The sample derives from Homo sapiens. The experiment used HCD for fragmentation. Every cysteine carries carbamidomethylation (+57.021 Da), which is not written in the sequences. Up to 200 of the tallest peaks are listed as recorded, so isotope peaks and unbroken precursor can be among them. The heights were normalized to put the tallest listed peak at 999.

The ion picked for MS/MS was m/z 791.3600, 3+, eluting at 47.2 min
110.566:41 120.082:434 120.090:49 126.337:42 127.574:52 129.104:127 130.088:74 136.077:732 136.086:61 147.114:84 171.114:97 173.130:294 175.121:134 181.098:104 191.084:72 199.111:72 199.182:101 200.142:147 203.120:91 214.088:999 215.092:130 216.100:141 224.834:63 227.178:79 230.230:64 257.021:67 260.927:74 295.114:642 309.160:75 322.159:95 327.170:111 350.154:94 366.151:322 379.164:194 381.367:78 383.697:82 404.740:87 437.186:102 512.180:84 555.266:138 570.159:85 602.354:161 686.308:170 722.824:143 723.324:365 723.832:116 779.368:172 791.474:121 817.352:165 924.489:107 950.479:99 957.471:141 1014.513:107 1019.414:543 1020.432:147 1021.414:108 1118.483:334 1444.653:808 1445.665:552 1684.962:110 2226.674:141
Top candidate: FM[Oxidation]AATNYLPTQVSDMMHQDR
Confidence: secure
Mods: oxidation on M2
Elemental formula: C100H154N28O33S3
Calculated mass: 2371.0395 Da
Mass error: +7.9 ppm
Bond coverage: 11 of 19
From protein: WD repeat domain phosphoinositide-interacting protein 1 (WIPI1, Q5MNZ9)
Location: 283-302
Taxon: Homo sapiens
Neutral mass: 2371.058 Da
Residues whose order the peaks leave open: F1-M2, T5-Y7, P9-Q11, S13-D14, H17-D19
Fragment assignments: [(120.082, "imm. F"), (136.077, "imm. Y"), (171.114, "internal PT-28"), (175.121, "y1"), (181.098, "internal PT-18"), (199.111, "internal PT"), (216.100, "internal TN"), (295.114, "b2"), (309.160, "internal PTQ-18"), (327.170, "internal PTQ"), (366.151, "b3"), (379.164, "internal TNY"), (437.186, "b4"), (555.266, "y4"), (686.308, "y5"), (722.824, "y12^2"), (779.368, "y13^2"), (817.352, "y6"), (1019.414, "y8"), (1118.483, "y9"), (1444.653, "y12"), (1445.665, "y12+i")]